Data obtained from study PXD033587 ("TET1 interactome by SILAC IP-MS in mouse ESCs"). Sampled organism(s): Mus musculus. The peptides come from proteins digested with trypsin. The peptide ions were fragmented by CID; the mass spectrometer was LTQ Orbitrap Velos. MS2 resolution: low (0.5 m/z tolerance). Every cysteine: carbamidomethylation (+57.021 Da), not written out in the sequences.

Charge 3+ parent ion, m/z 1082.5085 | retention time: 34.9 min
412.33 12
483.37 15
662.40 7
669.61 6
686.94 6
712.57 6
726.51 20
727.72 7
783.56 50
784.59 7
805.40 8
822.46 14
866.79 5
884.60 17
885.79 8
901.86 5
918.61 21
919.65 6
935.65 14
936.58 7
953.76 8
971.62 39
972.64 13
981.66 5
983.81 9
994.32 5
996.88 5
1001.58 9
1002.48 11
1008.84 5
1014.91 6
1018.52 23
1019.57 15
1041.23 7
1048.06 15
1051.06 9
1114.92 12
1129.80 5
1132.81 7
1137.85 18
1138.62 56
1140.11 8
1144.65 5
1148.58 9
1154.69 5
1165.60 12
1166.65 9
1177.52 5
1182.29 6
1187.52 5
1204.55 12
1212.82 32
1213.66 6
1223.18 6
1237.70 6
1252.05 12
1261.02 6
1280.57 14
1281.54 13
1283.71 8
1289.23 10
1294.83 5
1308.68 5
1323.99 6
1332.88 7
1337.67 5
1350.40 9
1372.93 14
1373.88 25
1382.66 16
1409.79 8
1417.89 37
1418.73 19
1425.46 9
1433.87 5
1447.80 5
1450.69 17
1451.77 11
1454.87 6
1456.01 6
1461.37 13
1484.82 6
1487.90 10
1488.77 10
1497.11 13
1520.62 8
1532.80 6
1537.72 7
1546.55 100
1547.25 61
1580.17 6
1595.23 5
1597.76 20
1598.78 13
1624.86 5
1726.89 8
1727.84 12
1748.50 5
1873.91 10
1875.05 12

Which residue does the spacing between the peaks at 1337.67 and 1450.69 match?
A difference of 113.02 is observed; it matches leucine or isoleucine (L/I), residue mass 113.08.

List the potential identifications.
- FNVGEDCPVFDGLFEFCQLSTGGSVASAVK[Label:13C(6)15N(2)]	very strong

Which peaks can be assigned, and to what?
412.33 is y4; 483.37 is y5; 662.40 is b6; 686.94 is y14²⁺; 726.51 is y8; 783.56 is y9; 784.59 is y9 M+1; 805.40 is b7-NH3; 822.46 is b7; 884.60 is y10; 885.79 is y10 M+1; 971.62 is y11; 972.64 is y11 M+1; 983.81 is y19²⁺; 1001.58 is b9-NH3; 1018.52 is b9; 1019.57 is b9 M+1; 1041.23 is y20²⁺; 1114.92 is y21²⁺; 1148.58 is b10-NH3; 1165.60 is b10; 1166.65 is b10 M+1; 1212.82 is y13 or y23²⁺; 1223.18 is b21-H2O²⁺; 1280.57 is b11; 1281.54 is b11 M+1; 1283.71 is y24-H2O²⁺; 1289.23 is b23²⁺; 1332.88 is b24²⁺; 1337.67 is b12; 1350.40 is y25²⁺; 1372.93 is y14; 1417.89 is b26²⁺; 1450.69 is b13; 1451.77 is b13 M+1; 1461.37 is b27²⁺; 1487.90 is b28-H2O²⁺; 1497.11 is b28²⁺; 1546.55 is b29²⁺; 1597.76 is b14; 1598.78 is b14 M+1; 1726.89 is b15; 1873.91 is b16; 1875.05 is b16 M+1

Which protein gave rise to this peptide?
Histone deacetylase 1 (Hdac1, O09106), residues 94 to 123.